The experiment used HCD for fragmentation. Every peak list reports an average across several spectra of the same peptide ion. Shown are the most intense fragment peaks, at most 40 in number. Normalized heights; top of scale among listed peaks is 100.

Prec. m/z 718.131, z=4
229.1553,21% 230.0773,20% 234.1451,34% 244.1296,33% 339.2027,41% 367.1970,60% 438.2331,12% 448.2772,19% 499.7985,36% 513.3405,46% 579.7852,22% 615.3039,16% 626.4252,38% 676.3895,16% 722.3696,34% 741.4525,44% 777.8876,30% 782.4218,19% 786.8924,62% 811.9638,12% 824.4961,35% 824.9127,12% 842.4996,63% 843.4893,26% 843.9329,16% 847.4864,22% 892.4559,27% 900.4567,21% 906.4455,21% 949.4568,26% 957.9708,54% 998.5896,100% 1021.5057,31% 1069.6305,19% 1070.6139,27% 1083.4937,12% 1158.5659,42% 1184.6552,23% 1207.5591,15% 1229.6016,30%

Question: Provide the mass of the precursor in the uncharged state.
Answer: The expression (m/z − 1.00728) × 4 evaluates to 2868.495 Da.

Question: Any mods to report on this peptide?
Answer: No, nothing to report.

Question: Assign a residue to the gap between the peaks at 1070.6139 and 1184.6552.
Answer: Observed difference: 114.0413. Matching residue: asparagine (N). Residue mass: 114.0429.

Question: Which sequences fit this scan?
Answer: {"KLASLIDTIDNIETLAHETDVETLSK": "almost certain, 99%"}

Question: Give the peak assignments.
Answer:
mz,ion
230.0773,int(DN)
234.1451,y2
448.2772,y4
513.3405,b5
579.7852,y10(2+)
615.3039,y11(2+)
626.4252,b6
676.3895,y6
722.3696,y13(2+)
741.4525,b7
777.8876,y14-18(2+)
786.8924,y14(2+)
824.4961,b8-18
842.4996,b8
843.4893,b8 13C
892.4559,y8
900.4567,y16(2+)
949.4568,y17-17(2+)
957.9708,y17(2+)
1021.5057,y9
1070.6139,b10
1158.5659,y10
1184.6552,b11
1229.6016,y11

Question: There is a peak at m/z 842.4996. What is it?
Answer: The peak at m/z 842.4996 comes from b8, that is, the first 8 residues (KLASLIDT), charge 1+.